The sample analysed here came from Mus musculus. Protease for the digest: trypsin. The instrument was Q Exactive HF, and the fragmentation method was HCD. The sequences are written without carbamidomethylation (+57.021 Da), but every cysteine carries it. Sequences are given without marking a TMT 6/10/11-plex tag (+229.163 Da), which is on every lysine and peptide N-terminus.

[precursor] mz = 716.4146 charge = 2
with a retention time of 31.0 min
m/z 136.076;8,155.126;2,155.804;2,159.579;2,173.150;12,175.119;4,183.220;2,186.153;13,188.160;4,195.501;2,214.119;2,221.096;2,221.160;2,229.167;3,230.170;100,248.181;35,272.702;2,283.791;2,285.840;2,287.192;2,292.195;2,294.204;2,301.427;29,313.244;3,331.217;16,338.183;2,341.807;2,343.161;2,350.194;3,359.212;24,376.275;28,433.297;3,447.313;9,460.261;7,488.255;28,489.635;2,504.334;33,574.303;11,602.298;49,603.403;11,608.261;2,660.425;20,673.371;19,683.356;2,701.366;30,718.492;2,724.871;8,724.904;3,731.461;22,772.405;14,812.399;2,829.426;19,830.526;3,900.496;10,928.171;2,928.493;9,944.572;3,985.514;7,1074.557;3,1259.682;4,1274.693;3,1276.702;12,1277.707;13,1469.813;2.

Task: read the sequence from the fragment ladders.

The precursor, m/z 716.4146 with charge state 2+, has neutral mass 1430.815 Da.

From a start of water plus a proton (19.018), the y ions read from the C-terminal end:
y1 376.275: +357.257 = K(+229.16)
y2 447.313: +71.038 = A
y3 504.334: +57.021 = G
y4 603.403: +99.069 = V
y5 660.425: +57.022 = G
y6 731.461: +71.036 = A
y7 830.526: +99.065 = V
y8 944.572: +114.046 = N
Remainder from the last y ion to MH+: 487.25 = possibly E + E, after taking off the terminal +229.16

From the N-terminus, the b series, with one proton (1.007) as its origin:
b1 359.212: +358.205 = E with the terminal +229.16
b2 488.255: +129.043 = E
b3 602.298: +114.043 = N
b4 701.366: +99.068 = V
b5 772.405: +71.039 = A
b6 829.426: +57.021 = G
b7 928.493: +99.067 = V
b8 985.514: +57.021 = G
Between the last b ion and the whole peptide (MH+ - H2O): 428.30 = a gap that could be A + K(+229.16)

The peptide in the match is EENVAGVGAK, at 1430.813 Da by calculation.

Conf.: 0.99
Assigned peaks: 214.12 = int. NV | 230.17 = cleaved tag | 331.22 = a1 | 343.16 = int. ENV | 359.21 = b1 | 376.28 = y1 | 447.31 = y2 | 460.26 = a2 | 488.26 = b2 | 504.33 = y3 | 574.30 = a3 | 602.30 = b3 | 603.40 = y4 | 660.43 = y5 | 673.37 = a4 | 683.36 = b4-18 | 701.37 = b4 | 731.46 = y6 | 772.41 = b5 | 812.40 = b6-17 | 829.43 = b6 | 830.53 = y7 | 900.50 = a7 | 928.49 = b7 | 944.57 = y8 | 985.51 = b8